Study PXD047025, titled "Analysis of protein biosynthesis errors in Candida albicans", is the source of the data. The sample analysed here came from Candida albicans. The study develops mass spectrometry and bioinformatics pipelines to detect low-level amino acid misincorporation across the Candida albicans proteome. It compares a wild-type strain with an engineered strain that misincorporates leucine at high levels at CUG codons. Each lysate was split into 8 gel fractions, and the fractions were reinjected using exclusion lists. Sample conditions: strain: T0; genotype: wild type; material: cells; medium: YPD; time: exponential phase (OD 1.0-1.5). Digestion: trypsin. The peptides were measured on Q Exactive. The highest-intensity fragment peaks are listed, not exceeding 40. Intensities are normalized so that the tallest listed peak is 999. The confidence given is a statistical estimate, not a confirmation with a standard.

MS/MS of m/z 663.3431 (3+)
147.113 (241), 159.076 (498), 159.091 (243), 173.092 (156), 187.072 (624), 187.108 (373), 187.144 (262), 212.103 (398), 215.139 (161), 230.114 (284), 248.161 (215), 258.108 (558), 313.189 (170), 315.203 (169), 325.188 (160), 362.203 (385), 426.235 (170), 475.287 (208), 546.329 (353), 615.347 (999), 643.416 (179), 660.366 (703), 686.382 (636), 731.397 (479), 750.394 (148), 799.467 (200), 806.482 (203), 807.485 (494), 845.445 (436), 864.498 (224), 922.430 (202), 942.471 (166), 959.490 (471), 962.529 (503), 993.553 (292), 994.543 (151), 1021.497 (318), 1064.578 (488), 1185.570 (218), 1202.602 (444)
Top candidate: ATGLTLTQGWNNANALNTK
P(correct): 0.99
Modifications: none | Elemental formula: C85H138N26O29 | Mass error: -2.4 ppm | Explained intensity: 49% | Source protein: Mitochondrial outer membrane protein porin (POR1, P83781) | Organism: Candida albicans
Fragment ions:
- y1, 147.113
- TG internal, 159.076
- W immonium, 159.091
- b2, 173.092
- LT-CO internal, 187.144
- b3-H2O, 212.103
- LT internal, 215.139
- b3, 230.114
- y2, 248.161
- b4-H2O, 325.188
- y3, 362.203
- b5-H2O, 426.235
- y4, 475.287
- y5, 546.329
- y6, 660.366
- y7, 731.397
- y8, 845.445
- y9-NH3, 942.471
- y9, 959.490
- y11-NH3, 1185.570
- y11, 1202.602